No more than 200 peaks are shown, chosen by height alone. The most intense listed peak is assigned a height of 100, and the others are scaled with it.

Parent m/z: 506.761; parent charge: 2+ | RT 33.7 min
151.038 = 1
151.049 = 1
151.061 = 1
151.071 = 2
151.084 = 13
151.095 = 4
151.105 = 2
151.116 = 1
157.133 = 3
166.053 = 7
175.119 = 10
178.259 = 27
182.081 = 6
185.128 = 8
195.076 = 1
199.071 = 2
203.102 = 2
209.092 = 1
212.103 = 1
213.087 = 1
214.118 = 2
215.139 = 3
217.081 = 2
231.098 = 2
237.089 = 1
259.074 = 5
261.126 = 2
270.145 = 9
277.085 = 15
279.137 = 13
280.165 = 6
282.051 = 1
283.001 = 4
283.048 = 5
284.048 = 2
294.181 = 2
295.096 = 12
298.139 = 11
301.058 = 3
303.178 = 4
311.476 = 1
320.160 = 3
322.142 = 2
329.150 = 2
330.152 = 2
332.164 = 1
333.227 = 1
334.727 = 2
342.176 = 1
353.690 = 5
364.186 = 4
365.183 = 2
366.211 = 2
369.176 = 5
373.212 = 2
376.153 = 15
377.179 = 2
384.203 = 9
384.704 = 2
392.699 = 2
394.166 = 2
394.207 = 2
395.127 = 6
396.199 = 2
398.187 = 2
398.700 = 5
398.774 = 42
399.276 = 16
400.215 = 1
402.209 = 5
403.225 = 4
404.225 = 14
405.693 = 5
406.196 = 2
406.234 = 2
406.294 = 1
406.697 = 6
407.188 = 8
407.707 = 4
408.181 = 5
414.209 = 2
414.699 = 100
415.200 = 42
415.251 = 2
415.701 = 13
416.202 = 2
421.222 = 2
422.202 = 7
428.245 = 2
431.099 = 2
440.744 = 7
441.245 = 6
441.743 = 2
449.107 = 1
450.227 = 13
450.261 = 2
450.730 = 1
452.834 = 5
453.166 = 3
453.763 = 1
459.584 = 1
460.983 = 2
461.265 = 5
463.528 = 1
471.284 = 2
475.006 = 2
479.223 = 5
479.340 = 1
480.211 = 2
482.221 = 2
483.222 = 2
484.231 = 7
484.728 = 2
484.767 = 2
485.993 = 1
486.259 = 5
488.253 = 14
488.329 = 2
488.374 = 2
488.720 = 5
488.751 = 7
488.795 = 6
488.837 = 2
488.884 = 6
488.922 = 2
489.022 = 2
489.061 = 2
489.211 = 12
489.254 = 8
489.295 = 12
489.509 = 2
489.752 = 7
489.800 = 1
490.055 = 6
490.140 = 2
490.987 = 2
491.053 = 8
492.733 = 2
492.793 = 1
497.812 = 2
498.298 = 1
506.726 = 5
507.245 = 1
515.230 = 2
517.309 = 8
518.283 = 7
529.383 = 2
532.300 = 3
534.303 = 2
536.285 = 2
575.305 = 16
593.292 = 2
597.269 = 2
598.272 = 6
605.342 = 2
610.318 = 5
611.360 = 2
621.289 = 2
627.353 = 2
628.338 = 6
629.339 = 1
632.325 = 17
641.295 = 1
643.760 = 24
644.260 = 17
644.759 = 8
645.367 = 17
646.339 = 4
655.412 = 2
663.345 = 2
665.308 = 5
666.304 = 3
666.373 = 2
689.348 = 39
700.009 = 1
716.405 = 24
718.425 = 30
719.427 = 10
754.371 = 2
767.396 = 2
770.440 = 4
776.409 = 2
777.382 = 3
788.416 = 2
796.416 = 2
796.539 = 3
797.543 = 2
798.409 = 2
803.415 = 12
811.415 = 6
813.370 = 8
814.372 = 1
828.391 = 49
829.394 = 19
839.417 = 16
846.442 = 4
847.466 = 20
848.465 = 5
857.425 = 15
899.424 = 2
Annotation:
166.053	y1
295.096	y2
408.181	y3
828.391	y7
414.699	y7(2+)
899.424	y8
185.128	b2
605.342	b6
303.178	b6(2+)
718.425	b7
847.466	b8
231.098	y2-64
277.085	y2-18
405.693	y7-18(2+)
157.133	a2
421.222	int. PSHV
534.303	int. PSHVI
663.345	int. PSHVIE
406.196	y7-18(2+) M+1
415.200	y7(2+) M+1
415.701	y7(2+) M+2
416.202	y7(2+) M+3
719.427	b7 M+1
829.394	y7 M+1
848.465	b8 M+1
Peptide matches: {"IAPSHVIEM(ox)": 0.99}
PTMs: oxidation on M9
Calculated monoisotopic mass: 1011.5059 Da
Backbone bonds with an ion: 5 of 8
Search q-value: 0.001
Protein: RNA-binding protein 33 (RBM33, Q96EV2)
Species: Homo sapiens

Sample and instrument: This sample is of Homo sapiens origin. No protease was added before measurement. Instrument used: Orbitrap Fusion Lumos. Fragmentation used: CID.